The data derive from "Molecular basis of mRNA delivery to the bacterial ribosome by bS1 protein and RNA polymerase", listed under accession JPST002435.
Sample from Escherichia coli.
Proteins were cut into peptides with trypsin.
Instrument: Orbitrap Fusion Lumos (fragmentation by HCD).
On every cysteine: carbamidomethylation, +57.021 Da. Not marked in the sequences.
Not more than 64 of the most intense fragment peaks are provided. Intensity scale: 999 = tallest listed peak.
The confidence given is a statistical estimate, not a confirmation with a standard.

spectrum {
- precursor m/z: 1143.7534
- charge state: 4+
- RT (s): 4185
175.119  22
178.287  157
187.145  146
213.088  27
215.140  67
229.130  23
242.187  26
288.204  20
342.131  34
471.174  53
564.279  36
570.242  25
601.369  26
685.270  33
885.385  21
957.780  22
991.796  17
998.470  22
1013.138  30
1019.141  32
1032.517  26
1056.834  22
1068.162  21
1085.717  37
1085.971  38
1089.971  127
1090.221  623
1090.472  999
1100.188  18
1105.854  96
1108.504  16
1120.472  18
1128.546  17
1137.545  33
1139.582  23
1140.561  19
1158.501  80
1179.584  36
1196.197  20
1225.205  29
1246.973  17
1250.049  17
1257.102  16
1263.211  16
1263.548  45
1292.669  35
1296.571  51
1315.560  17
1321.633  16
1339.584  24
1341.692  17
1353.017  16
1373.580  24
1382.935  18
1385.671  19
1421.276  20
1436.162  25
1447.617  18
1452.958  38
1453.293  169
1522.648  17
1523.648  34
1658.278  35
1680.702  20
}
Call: TLPDEEVDSILAEDGEIDMHCDYCGNHYLFNAMDIAEIR at M+1 [0.70]; or TLPDEEVDSILAEDGEIDMHCDYCGN(+0.98)HYLFNAMDIAEIR [0.05]; or anything else [0.25]
A deamidated peptide is hard to tell from a heavier isotope of the unmodified one.
Assignments (best match): y1 = 175.12, y2 = 288.20, y5 = 601.37, y9 = 1032.52, y10 = 1179.58, y11 = 1292.67, y20++ = 1250.05, y21++ = 1315.56, y25++ = 1522.65, y28+++ = 1120.47, y32+++ = 1263.21, y37+++ = 1452.96, y37++++ = 1089.97, b2 = 215.14, a2 = 187.15, y37++++ M+1 = 1090.22, y37++++ M+2 = 1090.47, y32+++ M+1 = 1263.55, y37+++ M+1 = 1453.29